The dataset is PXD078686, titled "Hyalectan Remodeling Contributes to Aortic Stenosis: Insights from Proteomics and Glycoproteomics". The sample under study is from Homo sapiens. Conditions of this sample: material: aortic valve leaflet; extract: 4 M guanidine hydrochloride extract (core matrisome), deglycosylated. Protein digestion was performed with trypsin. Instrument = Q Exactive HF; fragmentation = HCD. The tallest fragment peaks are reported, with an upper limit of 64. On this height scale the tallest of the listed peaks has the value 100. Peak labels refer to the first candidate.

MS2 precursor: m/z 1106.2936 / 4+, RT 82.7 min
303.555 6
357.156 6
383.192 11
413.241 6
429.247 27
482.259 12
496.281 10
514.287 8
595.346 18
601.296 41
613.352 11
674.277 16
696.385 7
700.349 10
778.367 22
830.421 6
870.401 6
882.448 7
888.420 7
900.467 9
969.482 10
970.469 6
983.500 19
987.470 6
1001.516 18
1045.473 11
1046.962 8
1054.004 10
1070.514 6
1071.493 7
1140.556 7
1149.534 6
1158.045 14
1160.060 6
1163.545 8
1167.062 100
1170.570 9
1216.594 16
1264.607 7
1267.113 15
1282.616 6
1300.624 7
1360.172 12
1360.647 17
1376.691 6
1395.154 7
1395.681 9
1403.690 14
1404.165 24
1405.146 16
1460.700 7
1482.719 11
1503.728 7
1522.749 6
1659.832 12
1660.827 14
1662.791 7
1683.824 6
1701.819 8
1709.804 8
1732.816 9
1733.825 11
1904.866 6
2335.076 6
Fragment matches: -
Best match: none found
Neutral mass: 4421.145 Da